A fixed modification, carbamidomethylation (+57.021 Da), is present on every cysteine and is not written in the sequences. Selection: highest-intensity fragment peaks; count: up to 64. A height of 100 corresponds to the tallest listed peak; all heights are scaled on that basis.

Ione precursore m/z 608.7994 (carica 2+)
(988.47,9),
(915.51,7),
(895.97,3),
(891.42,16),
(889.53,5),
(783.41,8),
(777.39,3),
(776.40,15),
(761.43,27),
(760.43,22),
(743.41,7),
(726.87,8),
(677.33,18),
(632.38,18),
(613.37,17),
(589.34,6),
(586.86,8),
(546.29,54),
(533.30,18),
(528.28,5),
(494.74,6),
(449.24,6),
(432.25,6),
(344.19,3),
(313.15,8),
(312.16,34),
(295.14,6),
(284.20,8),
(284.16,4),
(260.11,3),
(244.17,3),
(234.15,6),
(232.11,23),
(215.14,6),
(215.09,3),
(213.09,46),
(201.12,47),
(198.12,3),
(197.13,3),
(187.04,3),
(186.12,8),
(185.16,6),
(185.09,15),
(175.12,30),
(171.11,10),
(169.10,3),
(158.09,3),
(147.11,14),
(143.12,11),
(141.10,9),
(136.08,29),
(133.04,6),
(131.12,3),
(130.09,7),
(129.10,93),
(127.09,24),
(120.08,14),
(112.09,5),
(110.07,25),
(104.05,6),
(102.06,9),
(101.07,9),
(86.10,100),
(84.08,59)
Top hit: DIPDVMPSQSK, 0.99
Calculated mass: 1215.5805 Da; Intensity explained: 51%; Backbone bonds with an ion: 8 of 10; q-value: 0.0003; Protein: EF-hand domain-containing protein (DPMN_034142, A0A9D4M6Z6)
Peak labels: 86.10 Imm-L/I | 129.10 y1-H2O | 84.08 Imm-K-NH3 | 546.29 y5 | 201.12 a2 | 312.16 internal PDV | 677.33 y6 | 891.42 y8 | 776.40 y7 | 147.11 y1 | 101.07 Imm-Q | 988.47 y9 | 130.09 y1-NH3 | 449.24 y4 | 104.05 Imm-M | 494.74 y9++ | 234.15 y2 | 528.28 y5-H2O | 344.19 y3-H2O

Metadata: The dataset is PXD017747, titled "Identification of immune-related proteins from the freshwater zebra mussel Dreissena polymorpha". The sample was obtained from Dreissena polymorpha. The enzyme used for digestion was trypsin. These spectra were measured on Q Exactive HF.